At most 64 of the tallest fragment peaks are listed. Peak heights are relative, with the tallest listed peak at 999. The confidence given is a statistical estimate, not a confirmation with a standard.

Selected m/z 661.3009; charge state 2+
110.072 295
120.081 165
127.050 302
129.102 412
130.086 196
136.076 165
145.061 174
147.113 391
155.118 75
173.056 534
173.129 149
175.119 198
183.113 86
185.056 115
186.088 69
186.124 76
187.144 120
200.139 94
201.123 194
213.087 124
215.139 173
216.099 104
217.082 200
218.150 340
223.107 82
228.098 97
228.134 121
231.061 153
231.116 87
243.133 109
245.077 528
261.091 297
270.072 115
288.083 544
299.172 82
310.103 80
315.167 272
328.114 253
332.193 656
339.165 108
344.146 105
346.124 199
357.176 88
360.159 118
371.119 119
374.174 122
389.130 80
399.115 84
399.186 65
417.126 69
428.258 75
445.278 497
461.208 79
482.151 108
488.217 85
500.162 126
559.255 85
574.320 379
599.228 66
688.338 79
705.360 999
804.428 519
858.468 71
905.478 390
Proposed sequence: GDDETVMELNAK - secure
Modified residues: none
Molecular formula: C53H88N14O23S
Theoretical neutral mass: 1320.5867 Da
Precursor mass error: +0.4 ppm
Matched intensity: 78%
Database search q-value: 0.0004
Peak annotations:
- y_6, 705.360
- y_3, 332.193
- b_3, 288.083
- b_2, 173.056
- internal-DE, 245.077
- y_7, 804.428
- y_4, 445.278
- y_1-H2O, 129.102
- y_1, 147.113
- y_8, 905.478
- y_5, 574.320
- y_2, 218.150
- internal-ME, 261.091
- y_3-NH3, 315.167
- internal-DET-H2O, 328.114
- internal-DE-CO, 217.082
- internal-DET, 346.124
- y_1-NH3, 130.086
- y_2-NH3, 201.123
- a_2, 145.061
- internal-EL-CO, 215.139
- internal-DD, 231.061
- b_5-H2O, 500.162
- internal-MEL, 374.174
- internal-LN, 228.134
- internal-VME, 360.159
- b_3-H2O, 270.072
- internal-EL, 243.133
- internal-ELN-H2O, 339.165
- y_2-H2O, 200.139
- internal-ELN, 357.176
- internal-VM, 231.116
- internal-MELN, 488.217
- b_4-H2O, 399.115
- internal-LNA, 299.172
- a_4, 389.130
- y_6-NH3, 688.338
- internal-ETVM, 461.208
- b_4, 417.126
- internal-NA, 186.088
- b_6-H2O, 599.228

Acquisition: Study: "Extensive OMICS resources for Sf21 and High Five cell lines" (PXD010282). Organisms in this study: Spodoptera frugiperda and Trichoplusia ni. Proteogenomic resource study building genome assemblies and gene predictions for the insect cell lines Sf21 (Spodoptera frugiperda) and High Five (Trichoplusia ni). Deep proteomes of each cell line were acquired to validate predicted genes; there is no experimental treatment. Sample details: strain: Sf21; material: cells; extract: tryptic peptides, high pH reversed-phase prefractionated; method: MaxQuant Andromeda peak list, HCD FTMS. The digesting enzyme was trypsin. The software merged each recognised isotope cluster into one peak at charge 1.